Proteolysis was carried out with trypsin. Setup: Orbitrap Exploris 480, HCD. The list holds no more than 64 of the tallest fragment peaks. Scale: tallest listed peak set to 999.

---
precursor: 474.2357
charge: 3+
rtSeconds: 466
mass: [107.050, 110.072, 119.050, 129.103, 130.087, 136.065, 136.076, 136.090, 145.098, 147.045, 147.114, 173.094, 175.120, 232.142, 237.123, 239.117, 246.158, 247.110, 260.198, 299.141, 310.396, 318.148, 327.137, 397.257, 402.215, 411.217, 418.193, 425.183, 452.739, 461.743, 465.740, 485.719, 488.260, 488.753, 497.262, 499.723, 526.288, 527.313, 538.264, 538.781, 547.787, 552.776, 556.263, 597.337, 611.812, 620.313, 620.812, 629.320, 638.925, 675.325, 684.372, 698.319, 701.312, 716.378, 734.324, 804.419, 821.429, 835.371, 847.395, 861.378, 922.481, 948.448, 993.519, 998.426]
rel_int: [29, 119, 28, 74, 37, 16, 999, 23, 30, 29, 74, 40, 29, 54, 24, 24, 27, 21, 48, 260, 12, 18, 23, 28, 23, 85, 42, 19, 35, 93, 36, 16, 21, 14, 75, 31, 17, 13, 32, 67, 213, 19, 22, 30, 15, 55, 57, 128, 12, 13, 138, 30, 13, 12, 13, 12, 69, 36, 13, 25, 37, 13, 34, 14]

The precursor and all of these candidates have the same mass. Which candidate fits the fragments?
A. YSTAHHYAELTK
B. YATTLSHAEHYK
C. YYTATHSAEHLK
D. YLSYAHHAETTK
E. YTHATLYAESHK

C: YYTATHSAEHLK.

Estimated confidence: confident, 99%
Ions assigned: 136.076 Imm-Y, 299.141 a2, 547.787 y10^2, 684.372 y6, 629.320 y11^2, 110.072 Imm-H, 461.743 y8^2, 411.217 y7^2, 497.262 y9^2, 129.103 y1-H2O, 147.114 y1, 821.429 y7, 538.781 y10-H2O^2, 620.812 y11-H2O^2 13C, 620.313 y11-H2O^2, 260.198 y2, 173.094 internal-TA, 922.481 y8, 130.087 y1-NH3, 452.739 y8-H2O^2, 993.519 y9, 145.098 internal-TA-CO, 597.337 y5, 397.257 y3, 239.117 internal-TH, 327.137 b2, 402.215 y7-H2O^2, 488.260 y9-H2O^2, 425.183 internal-HSAE, 488.753 y9-NH3^2